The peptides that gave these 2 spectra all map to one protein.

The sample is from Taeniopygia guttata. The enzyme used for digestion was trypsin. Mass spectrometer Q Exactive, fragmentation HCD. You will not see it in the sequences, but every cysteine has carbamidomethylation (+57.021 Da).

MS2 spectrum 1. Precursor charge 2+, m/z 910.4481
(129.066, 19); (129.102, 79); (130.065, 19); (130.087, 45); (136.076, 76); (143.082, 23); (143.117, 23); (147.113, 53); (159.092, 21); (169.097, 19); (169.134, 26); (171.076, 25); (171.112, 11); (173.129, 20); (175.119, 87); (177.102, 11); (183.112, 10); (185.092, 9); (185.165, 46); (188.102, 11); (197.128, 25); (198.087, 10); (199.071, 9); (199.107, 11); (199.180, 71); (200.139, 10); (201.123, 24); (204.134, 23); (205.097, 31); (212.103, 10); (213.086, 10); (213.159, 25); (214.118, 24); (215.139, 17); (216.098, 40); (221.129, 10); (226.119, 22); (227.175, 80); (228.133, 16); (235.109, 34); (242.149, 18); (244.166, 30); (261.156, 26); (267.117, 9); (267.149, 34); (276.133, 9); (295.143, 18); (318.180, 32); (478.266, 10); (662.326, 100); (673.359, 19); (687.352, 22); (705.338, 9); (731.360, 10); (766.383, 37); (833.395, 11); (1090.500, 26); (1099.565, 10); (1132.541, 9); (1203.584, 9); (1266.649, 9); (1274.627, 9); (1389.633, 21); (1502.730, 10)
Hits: {"GFILDALEQQEDSINK": "90%"}
Annotation: 129.102 y1-H2O+, 130.087 y1-NH3+, 147.113 y1+, 177.102 a2+, 205.097 b2+, 261.156 y2+, 318.180 b3+, 705.338 y6+, 833.395 y7+, 1090.500 y9+, 1203.584 y10+, 1274.627 y11+, 1389.633 y12+, 1502.730 y13+

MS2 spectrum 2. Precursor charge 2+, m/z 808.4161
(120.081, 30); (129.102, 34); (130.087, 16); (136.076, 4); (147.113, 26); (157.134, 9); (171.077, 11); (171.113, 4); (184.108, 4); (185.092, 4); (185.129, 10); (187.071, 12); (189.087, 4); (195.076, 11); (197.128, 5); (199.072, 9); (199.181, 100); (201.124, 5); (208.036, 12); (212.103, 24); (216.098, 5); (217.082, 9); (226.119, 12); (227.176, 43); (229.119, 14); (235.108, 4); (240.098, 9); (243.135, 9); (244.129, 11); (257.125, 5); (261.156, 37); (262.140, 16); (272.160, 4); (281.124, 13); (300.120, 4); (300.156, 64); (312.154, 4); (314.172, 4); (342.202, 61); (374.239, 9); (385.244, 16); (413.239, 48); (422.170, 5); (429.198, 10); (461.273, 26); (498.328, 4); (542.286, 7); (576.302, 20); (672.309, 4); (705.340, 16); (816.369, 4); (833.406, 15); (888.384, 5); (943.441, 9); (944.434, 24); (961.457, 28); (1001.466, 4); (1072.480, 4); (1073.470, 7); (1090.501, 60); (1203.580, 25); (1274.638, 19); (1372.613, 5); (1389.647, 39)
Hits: {"ILDALEQQEDSINK": "99%"}
Annotation: 129.102 y1-H2O+, 130.087 y1-NH3+, 147.113 y1+, 157.134 AL-CO internal, 185.129 AL internal, 187.071 DA internal, 199.181 a2+, 201.124 SI internal, 227.176 b2+, 229.119 LD internal, 243.135 LE internal, 244.129 y2-NH3+, 257.125 QQ internal, 261.156 y2+, 300.156 LDA internal, 314.172 ALE internal, 342.202 b3+, 374.239 y3+, 385.244 a4+, 413.239 b4+, 429.198 DALE internal, 461.273 y4+, 576.302 y5+, 705.340 y6+, 816.369 y7-NH3+, 833.406 y7+, 943.441 y8-H2O+, 944.434 y8-NH3+, 961.457 y8+, 1072.480 y9-H2O+, 1073.470 y9-NH3+, 1090.501 y9+, 1203.580 y10+, 1372.613 y12-NH3+, 1389.647 y12+

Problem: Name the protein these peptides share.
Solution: PRA1 family protein (ARL6IP5, H0ZHM6).

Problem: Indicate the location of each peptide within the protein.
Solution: GFILDALEQQEDSINK (163-178), ILDALEQQEDSINK (165-178).

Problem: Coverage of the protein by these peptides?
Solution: 16 of 188 residues covered (9%).